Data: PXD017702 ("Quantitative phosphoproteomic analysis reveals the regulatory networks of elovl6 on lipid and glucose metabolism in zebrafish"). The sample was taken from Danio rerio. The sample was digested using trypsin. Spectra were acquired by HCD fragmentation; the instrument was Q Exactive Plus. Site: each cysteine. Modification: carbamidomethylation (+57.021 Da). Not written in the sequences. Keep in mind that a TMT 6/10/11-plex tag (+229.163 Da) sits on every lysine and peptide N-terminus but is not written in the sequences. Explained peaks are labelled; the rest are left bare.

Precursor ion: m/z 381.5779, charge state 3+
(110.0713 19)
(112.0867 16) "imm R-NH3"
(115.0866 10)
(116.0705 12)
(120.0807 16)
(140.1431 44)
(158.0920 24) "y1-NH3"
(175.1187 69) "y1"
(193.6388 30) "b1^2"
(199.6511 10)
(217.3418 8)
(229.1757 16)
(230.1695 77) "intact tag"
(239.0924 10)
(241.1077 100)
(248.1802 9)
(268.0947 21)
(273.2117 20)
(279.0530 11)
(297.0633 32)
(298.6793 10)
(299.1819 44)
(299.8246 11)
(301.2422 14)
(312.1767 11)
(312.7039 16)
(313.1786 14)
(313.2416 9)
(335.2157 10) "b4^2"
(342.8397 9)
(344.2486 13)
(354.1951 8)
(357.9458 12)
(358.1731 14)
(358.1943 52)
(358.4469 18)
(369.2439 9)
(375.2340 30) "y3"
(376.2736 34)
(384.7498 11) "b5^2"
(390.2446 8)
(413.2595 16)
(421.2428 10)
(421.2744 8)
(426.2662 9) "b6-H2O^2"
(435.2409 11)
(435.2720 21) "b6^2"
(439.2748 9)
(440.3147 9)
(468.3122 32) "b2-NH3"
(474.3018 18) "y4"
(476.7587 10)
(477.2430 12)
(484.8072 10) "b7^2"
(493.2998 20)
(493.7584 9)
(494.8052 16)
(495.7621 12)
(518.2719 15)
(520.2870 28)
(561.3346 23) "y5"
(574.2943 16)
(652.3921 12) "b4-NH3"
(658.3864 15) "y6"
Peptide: RVPSVTVR (0.99)
Molecular formula: C47[13C]4H92N15[15N]O13
Intensity explained: 32%
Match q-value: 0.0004
Order taken from the database: none